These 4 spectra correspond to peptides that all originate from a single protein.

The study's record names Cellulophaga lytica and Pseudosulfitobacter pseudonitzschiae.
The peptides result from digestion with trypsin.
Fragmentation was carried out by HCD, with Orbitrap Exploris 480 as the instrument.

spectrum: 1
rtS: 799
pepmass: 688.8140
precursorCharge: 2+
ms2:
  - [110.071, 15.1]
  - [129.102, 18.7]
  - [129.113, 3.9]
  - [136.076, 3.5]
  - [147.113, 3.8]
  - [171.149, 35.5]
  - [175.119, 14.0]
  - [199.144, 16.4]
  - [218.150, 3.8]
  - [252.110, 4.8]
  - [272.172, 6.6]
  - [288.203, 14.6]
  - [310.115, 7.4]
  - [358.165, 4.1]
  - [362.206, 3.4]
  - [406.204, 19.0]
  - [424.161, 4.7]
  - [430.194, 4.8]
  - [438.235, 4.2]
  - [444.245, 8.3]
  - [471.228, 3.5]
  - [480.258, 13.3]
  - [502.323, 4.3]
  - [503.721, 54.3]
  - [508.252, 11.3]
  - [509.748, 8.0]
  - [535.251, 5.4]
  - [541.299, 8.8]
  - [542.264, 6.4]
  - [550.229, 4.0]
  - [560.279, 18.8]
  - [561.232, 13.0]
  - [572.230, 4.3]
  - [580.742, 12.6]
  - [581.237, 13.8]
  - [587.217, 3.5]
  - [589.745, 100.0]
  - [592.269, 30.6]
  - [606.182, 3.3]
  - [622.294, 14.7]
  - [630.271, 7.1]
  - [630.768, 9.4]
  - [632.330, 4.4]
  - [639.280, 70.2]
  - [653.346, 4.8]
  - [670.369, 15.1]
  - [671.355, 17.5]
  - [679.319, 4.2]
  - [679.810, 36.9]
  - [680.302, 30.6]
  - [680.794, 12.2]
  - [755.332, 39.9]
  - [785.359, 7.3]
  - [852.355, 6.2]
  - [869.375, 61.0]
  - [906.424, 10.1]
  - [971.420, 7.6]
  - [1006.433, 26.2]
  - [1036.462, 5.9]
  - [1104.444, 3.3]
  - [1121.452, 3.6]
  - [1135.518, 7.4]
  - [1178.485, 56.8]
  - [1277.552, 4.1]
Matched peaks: 110.07 [Imm-H] | 129.11 [Imm-R] | 136.08 [Imm-Y] | 171.15 [a2] | 175.12 [y1] | 199.14 [b2] | 252.11 [HN internal] | 310.12 [GDH internal] | 406.20 [y4] | 424.16 [GDHN internal] | 480.26 [a5] | 503.72 [y9++] | 508.25 [b5] | 535.25 [y5] | 561.23 [y10++] | 580.74 [y11-H2O++] | 581.24 [y11-NH3++] | 589.75 [y11++] | 592.27 [y6] | 622.29 [b6] | 630.27 [y12-H2O++] | 630.77 [y12-NH3++] | 639.28 [y12++] | 679.81 [parent-H2O++] | 680.30 [parent-NH3++] | 755.33 [y7] | 785.36 [b7] | 852.36 [y8-NH3] | 869.38 [y8] | 971.42 [b9] | 1006.43 [y9] | 1104.44 [y10-NH3] | 1121.45 [y10] | 1178.49 [y11] | 1277.55 [y12]
Candidate: VVGDHNYGEGSSR - secure, 99%

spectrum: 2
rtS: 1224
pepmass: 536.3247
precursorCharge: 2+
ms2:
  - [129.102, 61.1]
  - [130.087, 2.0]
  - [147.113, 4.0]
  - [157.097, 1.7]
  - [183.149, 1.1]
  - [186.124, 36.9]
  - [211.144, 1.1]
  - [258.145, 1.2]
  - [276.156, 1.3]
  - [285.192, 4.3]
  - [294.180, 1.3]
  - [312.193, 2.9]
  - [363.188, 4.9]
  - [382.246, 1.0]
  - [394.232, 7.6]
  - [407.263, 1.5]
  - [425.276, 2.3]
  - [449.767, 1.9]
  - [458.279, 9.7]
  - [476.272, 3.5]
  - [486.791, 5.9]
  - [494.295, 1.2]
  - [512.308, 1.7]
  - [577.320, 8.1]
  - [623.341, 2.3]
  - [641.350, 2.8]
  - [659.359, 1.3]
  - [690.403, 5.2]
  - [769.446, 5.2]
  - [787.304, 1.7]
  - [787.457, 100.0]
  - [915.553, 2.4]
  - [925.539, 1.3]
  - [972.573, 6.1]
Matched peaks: 129.10 [a2] | 130.09 [y1-NH3] | 147.11 [y1] | 157.10 [b2] | 183.15 [PL-CO internal] | 186.12 [GK internal] | 211.14 [PL internal] | 258.15 [y2-H2O] | 276.16 [y2] | 285.19 [b3] | 294.18 [PLT-H2O internal] | 312.19 [PLT internal] | 363.19 [y3] | 382.25 [b4] | 394.23 [y7++] | 425.28 [PLTL internal] | 449.77 [y8-NH3++] | 458.28 [y8++] | 476.27 [y4] | 486.79 [y9++] | 512.31 [PLTLS internal] | 577.32 [y5] | 641.35 [PLTLSE internal] | 690.40 [y6] | 769.45 [y7-H2O] | 787.46 [y7] | 915.55 [y8] | 925.54 [b9] | 972.57 [y9]
Candidate: VGKPLTLSEK - secure, 99%

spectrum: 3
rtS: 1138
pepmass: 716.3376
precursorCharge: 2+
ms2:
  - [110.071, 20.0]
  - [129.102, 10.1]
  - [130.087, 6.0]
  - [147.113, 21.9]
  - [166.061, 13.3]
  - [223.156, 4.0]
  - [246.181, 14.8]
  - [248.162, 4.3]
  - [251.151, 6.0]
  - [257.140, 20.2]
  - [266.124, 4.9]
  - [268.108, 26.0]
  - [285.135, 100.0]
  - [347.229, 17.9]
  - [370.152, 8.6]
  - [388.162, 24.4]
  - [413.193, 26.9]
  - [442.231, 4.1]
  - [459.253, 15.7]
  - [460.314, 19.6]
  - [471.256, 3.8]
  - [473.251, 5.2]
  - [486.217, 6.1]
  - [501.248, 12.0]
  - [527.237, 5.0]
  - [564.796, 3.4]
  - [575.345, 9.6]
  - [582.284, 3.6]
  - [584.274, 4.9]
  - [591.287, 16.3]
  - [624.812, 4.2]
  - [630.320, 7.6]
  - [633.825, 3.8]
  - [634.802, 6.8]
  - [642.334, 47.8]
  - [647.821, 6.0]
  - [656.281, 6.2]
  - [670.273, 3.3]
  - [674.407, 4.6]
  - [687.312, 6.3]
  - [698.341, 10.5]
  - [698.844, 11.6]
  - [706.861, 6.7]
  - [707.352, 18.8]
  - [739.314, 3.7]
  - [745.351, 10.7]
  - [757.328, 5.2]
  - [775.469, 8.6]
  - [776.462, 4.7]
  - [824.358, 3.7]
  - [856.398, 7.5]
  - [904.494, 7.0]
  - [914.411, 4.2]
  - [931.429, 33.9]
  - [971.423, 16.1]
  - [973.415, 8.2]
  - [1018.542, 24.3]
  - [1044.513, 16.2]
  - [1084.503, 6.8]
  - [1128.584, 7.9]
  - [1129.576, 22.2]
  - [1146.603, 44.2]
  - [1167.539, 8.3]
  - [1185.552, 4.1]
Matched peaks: 110.07 [Imm-H] | 129.10 [y1-H2O] | 130.09 [y1-NH3] | 147.11 [y1] | 248.16 [y2] | 370.15 [b3-H2O] | 388.16 [b3] | 442.23 [y4-NH3] | 459.25 [y4] | 473.25 [a4] | 501.25 [b4] | 582.28 [y10-H2O++] | 591.29 [y10++] | 630.32 [y6] | 634.80 [y11++] | 687.31 [b5] | 745.35 [y7] | 914.41 [y8-NH3] | 931.43 [y8] | 973.42 [b8] | 1044.51 [y9]
Candidate: YSHLWDGNPNTK - secure, 99%

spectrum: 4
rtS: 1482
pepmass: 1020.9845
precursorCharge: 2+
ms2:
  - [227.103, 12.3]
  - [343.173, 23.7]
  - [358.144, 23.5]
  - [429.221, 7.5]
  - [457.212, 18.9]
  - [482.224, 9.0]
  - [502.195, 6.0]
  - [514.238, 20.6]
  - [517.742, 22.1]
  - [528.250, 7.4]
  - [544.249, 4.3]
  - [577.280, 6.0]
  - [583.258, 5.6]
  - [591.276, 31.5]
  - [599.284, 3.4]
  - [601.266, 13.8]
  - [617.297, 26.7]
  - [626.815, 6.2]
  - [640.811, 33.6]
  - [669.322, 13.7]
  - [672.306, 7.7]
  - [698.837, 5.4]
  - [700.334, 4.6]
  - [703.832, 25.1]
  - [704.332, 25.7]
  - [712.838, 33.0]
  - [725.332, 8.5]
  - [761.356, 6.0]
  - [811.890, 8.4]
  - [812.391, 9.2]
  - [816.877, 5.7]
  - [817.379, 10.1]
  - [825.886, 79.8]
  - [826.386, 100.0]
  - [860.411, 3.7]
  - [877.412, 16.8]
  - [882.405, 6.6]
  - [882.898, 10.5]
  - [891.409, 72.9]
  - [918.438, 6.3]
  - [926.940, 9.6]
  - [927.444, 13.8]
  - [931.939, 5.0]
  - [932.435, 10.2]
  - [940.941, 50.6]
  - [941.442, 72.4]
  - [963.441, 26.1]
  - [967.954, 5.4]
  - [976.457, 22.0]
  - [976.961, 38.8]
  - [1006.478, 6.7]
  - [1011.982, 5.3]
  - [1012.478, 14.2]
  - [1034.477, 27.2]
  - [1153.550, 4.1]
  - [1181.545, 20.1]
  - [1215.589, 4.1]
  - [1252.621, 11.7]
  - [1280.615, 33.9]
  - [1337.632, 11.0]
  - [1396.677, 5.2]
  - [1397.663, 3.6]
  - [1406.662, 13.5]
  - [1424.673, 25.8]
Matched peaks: 227.10 [PE internal] | 343.17 [b3] | 358.14 [PEM internal] | 457.21 [PEMV internal] | 514.24 [b5] | 517.74 [b10++] | 528.25 [PEMVA internal] | 591.28 [b11++] | 599.28 [y6-H2O] | 617.30 [y6] | 640.81 [b12++] | 669.32 [b13++] | 703.83 [b14-H2O++] | 704.33 [y7] | 712.84 [b14++] | 725.33 [b7] | 761.36 [y8] | 812.39 [y16-H2O++] | 816.88 [b16-H2O++] | 817.38 [b16-NH3++] | 825.89 [b16++] | 826.39 [b8] | 860.41 [y9] | 882.41 [b17-H2O++] | 882.90 [b17-NH3++] | 891.41 [b17++] | 931.94 [b18-H2O++] | 932.44 [b18-NH3++] | 940.94 [b18++] | 941.44 [b18++ iso1] | 963.44 [b9] | 967.95 [b19-NH3++] | 976.46 [b19++] | 976.96 [b19++ iso1] | 1006.48 [a10] | 1011.98 [parent-H2O++] | 1012.48 [parent-NH3++] | 1034.48 [b10] | 1153.55 [a11] | 1181.55 [b11] | 1215.59 [y12] | 1252.62 [a12] | 1280.62 [b12] | 1337.63 [b13] | 1396.68 [a14] | 1406.66 [b14-H2O] | 1424.67 [b14]
Candidate: RADGNPNTHAFVGSPEMVAA - secure, 99%

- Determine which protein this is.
  Aconitate hydratase A (Celly_0466, F0R9H9, Cellulophaga lytica).

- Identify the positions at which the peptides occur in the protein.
  VGKPLTLSEK (26-35), YSHLWDGNPNTK (38-49), RADGNPNTHAFVGSPEMVAA (453-472), VVGDHNYGEGSSR (633-645).

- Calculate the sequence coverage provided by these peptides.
  That is 55 of 755 residues, so 7%.